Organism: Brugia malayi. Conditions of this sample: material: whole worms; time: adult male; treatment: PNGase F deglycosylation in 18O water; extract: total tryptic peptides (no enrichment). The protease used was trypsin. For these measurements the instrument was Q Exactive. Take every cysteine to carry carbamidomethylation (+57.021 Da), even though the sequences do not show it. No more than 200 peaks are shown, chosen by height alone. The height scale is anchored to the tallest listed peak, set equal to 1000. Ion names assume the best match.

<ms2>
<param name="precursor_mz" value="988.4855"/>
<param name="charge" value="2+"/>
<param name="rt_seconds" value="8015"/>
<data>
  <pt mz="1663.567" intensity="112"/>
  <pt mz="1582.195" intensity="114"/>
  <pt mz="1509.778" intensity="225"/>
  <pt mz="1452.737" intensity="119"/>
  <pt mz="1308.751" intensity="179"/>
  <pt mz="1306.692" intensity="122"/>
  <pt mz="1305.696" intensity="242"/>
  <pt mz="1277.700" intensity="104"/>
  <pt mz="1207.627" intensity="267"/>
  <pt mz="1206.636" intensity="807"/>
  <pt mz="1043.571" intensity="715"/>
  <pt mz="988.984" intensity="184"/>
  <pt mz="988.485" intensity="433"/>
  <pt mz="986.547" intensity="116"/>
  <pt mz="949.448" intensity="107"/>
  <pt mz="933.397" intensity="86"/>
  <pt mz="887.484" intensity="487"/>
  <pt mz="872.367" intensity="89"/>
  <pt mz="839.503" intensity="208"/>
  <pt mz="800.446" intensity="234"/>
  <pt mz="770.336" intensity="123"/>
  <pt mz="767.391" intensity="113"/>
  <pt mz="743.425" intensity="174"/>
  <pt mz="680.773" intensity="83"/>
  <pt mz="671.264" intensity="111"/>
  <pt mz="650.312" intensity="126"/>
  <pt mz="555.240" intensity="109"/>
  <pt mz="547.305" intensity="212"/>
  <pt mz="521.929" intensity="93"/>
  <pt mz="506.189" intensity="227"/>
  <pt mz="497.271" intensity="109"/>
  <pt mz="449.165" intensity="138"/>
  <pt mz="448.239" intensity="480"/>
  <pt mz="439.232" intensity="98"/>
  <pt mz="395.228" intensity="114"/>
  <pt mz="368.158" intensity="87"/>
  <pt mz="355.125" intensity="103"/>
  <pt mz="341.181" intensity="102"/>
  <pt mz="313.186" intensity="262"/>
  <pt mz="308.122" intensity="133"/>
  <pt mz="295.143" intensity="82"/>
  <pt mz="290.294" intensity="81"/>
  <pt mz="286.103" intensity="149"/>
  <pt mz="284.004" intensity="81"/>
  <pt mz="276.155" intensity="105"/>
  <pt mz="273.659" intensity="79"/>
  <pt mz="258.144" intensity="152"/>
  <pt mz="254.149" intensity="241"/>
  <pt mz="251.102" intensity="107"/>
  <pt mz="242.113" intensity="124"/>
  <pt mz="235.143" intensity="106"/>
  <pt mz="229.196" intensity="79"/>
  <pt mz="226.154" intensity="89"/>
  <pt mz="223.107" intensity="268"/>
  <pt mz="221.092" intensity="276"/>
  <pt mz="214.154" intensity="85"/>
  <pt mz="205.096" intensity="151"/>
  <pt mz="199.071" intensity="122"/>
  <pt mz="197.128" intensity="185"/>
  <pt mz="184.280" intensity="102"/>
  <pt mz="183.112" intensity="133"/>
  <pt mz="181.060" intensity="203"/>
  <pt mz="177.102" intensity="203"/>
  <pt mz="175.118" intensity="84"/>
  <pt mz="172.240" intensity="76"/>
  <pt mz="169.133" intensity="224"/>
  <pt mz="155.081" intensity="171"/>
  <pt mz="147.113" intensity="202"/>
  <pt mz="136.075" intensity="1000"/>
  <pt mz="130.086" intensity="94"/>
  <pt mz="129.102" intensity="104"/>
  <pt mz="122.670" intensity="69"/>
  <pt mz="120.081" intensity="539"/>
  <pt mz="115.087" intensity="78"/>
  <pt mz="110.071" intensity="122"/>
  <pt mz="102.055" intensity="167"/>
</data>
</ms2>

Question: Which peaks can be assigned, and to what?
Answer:
y1: 147.11
y2: 276.16
y4: 448.24
y5: 547.31
y7: 743.43
y8: 800.45
y9: 887.48
y10: 986.55
y11: 1043.57
y12: 1206.64
y13: 1305.70
y15: 1509.78
b6: 671.26
b7: 770.34
b8: 933.40
y1-H2O: 129.10
y1-NH3: 130.09
y2-H2O: 258.14
b2-H2O: 199.07
b3-H2O: 286.10
b4-H2O: 449.17
b5-H2O: 506.19
a1: 102.06
p++: 988.49
internal GP: 155.08
internal PV-CO: 169.13
internal GF-CO: 177.10
internal PV: 197.13
internal GF: 205.10
internal YG: 221.09
internal SY-CO: 223.11
internal SGP: 242.11
internal SY: 251.10
internal GPV: 254.15
internal SYG: 308.12
internal VSGP: 341.18
internal YGF: 368.16
imm. F: 120.08
imm. Y: 136.08
p++ M+1: 988.98
y13 M+1: 1306.69

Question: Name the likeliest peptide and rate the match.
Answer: ESSYGFVYGVSGPVVTAEK
Estimated confidence: 99%
Not ruled out: none

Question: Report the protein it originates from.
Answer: H(+)-transporting two-sector ATPase (bma-vha-13, A0A0J9XZN0), residues 13 to 31.

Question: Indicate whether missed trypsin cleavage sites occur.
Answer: No site was missed.

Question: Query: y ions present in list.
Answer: y1, y2, y4, y5, y7, y8, y9, y10, y11, y12, y13 and y15.